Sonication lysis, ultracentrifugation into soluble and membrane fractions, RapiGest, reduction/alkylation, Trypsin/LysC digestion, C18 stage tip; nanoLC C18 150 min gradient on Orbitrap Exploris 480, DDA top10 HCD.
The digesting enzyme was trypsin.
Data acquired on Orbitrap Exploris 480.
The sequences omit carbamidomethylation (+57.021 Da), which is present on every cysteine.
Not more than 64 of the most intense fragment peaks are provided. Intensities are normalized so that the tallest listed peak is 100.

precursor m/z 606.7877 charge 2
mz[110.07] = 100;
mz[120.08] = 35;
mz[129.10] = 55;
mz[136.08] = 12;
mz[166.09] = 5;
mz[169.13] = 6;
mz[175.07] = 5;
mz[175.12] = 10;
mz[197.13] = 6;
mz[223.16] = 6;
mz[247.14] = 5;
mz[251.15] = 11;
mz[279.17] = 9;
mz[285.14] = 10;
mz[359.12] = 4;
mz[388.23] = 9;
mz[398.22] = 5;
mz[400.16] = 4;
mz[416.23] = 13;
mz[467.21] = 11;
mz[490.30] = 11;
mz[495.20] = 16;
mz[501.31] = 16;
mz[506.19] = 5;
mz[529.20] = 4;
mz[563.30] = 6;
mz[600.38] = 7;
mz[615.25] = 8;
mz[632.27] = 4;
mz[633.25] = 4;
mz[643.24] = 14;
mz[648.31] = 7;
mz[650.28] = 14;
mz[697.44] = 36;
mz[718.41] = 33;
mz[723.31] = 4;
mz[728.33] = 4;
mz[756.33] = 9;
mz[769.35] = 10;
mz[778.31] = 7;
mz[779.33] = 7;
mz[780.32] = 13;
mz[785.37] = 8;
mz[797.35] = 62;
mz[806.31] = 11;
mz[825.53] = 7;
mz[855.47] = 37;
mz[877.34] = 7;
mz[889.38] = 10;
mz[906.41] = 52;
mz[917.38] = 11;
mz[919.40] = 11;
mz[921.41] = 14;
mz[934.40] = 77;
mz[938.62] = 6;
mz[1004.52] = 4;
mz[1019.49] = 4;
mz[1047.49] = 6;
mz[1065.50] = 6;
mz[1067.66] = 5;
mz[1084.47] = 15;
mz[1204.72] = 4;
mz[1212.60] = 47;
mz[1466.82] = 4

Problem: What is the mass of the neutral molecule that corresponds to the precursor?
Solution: Neutral mass: 1211.561 Da; formula: (m/z − 1.00728) × 2.

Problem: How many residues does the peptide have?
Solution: 9 residues.

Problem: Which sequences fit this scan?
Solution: KYNEDFHLF
Confidence: 99%

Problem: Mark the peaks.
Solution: 166.09: y1 | 279.17: y2 | 416.23: y3 | 563.30: y4 | 921.41: y7 | 1084.47: y8 | 650.28: b5 | 797.35: b6 | 934.40: b7 | 1047.49: b8 | 398.22: y3-H2O | 632.27: b5-H2O | 633.25: b5-NH3 | 779.33: b6-H2O | 780.32: b6-NH3 | 917.38: b7-NH3 | 769.35: a6 | 906.41: a7 | 1019.49: a8 | 223.16: internal HL-CO | 251.15: internal HL | 285.14: internal FH | 359.12: internal NED | 400.16: internal DFH | 506.19: internal NEDF | 529.20: internal EDFH | 110.07: imm. H | 120.08: imm. F | 136.08: imm. Y

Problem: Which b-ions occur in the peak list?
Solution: b5, b6, b7 and b8.

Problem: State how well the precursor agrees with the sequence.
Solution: Using the theoretical m/z of 606.7878, one obtains an error of -0.2 ppm.

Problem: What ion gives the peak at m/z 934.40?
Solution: Ion: b7. m/z: 934.40. Corresponds to the first 7 residues (KYNEDFH), charge 1+.

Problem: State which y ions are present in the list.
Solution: y1, y2, y3, y4, y7 and y8.